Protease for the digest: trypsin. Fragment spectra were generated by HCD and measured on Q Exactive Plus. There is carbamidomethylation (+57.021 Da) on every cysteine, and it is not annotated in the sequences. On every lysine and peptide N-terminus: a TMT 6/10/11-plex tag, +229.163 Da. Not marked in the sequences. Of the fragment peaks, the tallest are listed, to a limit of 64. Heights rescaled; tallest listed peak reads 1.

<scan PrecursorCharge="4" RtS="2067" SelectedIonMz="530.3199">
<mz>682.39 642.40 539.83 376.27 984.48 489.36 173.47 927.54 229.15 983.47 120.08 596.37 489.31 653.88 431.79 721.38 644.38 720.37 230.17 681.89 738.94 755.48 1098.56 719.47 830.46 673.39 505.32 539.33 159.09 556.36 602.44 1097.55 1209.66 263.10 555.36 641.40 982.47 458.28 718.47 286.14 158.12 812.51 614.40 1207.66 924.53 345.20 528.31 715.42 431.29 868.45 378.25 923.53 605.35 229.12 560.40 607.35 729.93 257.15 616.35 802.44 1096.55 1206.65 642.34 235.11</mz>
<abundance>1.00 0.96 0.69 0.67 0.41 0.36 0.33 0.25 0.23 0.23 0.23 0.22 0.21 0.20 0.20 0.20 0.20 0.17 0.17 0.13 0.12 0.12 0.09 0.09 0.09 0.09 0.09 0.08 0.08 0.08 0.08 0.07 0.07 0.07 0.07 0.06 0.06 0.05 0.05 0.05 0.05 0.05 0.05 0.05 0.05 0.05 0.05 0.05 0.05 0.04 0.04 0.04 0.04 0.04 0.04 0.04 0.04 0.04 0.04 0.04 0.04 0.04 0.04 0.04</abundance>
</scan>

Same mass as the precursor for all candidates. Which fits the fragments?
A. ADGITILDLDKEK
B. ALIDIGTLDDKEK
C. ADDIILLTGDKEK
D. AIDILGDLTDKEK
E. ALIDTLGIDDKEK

D, which is AIDILGDLTDKEK. b and y ion matches: 4 for A, 10 for B, 4 for C, 13 for D and 6 for E.

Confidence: 0.99
Fragment ions: int ID 229.12 | tag ion 230.17 | int LGD 286.14 | y1 376.27 | y3++ 431.79 | y4++ 489.31 | y2 505.32 | y5++ 539.83 | y6++ 596.37 | a4 614.40 | b4 642.40 | y7++ 653.88 | y8-H2O++ 673.39 | y8++ 682.39 | y9-H2O++ 729.93 | y9++ 738.94 | b5 755.48 | b6 812.51 | b7 927.54